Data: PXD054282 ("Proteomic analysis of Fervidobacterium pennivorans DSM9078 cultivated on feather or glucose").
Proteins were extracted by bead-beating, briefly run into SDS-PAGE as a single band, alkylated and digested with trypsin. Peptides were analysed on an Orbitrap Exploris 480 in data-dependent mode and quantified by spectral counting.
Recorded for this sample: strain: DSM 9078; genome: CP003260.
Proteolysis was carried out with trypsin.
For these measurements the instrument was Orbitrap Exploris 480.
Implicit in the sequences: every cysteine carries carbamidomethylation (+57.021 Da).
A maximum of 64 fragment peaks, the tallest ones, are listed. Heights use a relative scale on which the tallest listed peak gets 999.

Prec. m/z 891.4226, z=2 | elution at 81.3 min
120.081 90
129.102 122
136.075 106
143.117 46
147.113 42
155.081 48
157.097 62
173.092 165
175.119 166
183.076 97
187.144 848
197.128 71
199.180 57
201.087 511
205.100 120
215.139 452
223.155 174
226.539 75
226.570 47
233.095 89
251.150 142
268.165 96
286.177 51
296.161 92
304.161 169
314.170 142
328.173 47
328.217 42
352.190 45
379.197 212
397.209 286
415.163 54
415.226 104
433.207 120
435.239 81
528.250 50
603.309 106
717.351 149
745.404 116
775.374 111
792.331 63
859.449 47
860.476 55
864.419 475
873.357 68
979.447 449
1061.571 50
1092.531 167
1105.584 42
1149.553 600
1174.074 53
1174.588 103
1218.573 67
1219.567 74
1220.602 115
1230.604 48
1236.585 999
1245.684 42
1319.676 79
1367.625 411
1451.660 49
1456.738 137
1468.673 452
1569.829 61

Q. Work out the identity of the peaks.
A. y1 +R at 175.119, y2 +E at 304.161, y3 +E at 433.207, y5 +GI at 603.309, y6 +N at 717.351, y7 +F at 864.419, y8 +D at 979.447, y9 +L at 1092.531, y10 +G at 1149.553, y11 +S at 1236.585, y12 +M at 1367.625, y13 +T at 1468.673, b2 +Q[Deamidated]A at 201.087, b3 +I at 314.170, y11-H2O at 1218.573, y11-NH3 at 1219.567, b2-H2O at 183.076, b3-H2O at 296.161, b4-H2O at 397.209, b5-H2O at 528.250, a2 at 173.092, a3 at 286.177, int(IT-CO) at 187.144, int(IT-H2O) at 197.128, int(TM-CO) at 205.100, int(IT) at 215.139, int(TM) at 233.095, imm. F at 120.081

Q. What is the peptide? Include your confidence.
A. Q[Deamidated]AITMSGLDFNGIEER (confidence 99%)

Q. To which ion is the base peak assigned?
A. What appears at m/z 1236.585 is y11, namely the last 11 residues (SGLDFNGIEER), charge 1+.